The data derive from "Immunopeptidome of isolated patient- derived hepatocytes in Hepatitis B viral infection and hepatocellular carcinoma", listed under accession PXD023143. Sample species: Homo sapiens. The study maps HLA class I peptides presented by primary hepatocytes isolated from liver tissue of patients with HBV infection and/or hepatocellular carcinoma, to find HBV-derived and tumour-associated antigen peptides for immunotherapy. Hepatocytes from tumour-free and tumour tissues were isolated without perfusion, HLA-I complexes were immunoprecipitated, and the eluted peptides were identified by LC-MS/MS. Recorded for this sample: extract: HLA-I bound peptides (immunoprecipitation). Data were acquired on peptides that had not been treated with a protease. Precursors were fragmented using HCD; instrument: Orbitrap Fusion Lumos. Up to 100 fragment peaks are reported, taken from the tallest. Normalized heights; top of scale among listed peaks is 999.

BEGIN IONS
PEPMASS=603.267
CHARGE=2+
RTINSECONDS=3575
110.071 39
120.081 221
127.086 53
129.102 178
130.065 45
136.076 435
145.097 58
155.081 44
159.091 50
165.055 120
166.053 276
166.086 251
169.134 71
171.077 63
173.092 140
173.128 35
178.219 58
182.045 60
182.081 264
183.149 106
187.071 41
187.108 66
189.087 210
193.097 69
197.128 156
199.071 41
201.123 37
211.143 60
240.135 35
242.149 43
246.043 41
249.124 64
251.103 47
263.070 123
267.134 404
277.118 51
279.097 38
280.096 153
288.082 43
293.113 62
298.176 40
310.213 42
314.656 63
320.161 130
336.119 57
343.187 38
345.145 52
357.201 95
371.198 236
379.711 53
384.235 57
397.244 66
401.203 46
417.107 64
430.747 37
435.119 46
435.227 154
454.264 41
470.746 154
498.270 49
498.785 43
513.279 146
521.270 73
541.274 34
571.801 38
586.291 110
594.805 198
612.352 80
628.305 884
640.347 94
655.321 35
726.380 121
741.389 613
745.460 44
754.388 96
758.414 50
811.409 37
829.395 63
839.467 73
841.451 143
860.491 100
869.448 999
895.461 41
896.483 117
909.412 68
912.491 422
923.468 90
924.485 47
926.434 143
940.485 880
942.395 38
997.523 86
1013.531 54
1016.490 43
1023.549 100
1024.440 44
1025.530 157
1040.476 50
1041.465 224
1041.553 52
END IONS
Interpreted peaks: 166.05: y1 +M(ox) | 280.10: y2 +N | 197.13: b2 +VP | 310.21: b3 +I | 397.24: b4 +S | 454.26: b5 +G | 640.35: b6 +W | 754.39: b7 +N | 811.41: b8 +G | 926.43: b9 +D | 1040.48: b10 +N | 263.07: y2-NH3 | 435.12: y4-NH3 | 909.41: b9-NH3 | 169.13: a2 | 612.35: a6 | 159.09: imm(W)
Best candidate: VPISGWNGDNM(ox) - 90%
Modified residues: oxidation on M11
Chemical formula: C51H76N14O18S
Calculated mass: 1204.5183 Da
Intensity explained: 13%
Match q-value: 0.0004
Observed mass: 1204.519 Da
Likely interfering peptide: RLPETELGEY, charge 2, m/z 603.80; its peaks: 182.08: y1 | 726.38: b6 | 839.47: b7 | 896.48: b8 | 1025.53: b9